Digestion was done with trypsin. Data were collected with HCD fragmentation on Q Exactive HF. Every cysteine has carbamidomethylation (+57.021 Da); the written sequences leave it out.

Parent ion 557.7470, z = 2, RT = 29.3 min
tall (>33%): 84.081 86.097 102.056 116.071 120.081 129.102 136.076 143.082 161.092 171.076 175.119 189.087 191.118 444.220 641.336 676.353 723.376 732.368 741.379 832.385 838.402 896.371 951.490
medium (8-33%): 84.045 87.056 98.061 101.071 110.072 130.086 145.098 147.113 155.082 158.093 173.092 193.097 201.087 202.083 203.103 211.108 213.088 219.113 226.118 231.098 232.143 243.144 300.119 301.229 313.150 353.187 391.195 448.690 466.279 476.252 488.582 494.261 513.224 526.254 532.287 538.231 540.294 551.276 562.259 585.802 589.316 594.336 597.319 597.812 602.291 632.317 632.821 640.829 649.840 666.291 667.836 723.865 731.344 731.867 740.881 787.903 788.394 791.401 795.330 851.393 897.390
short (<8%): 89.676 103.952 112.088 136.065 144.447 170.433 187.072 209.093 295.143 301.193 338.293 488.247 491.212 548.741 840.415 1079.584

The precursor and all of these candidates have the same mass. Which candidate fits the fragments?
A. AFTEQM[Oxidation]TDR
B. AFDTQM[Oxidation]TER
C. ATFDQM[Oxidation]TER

A fits best.

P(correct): 99%
Ion assignments:
ion	m/z
imm E-H2O	84.045
imm Q	101.071
imm E	102.056
imm R-NH3	112.088
imm F	120.081
y1-NH3	158.093
y1	175.119
a2	191.118
b2	219.113
y3	391.195
y7 2+	448.690
y8-H2O 2+	513.224
y4	538.231
precursor-H2O 2+	548.741
y5-CH4SO	602.291
y5	666.291
y6	795.330
y7-CH4SO	832.385
y7	896.371
Another precursor seems to contribute: STEASNKLDEQYKR, charge 3, m/z 556.94; its peaks: b2 189.087, y3 466.279, y4 594.336, y5 723.376, y6 838.402, y7 951.490, y8 1079.584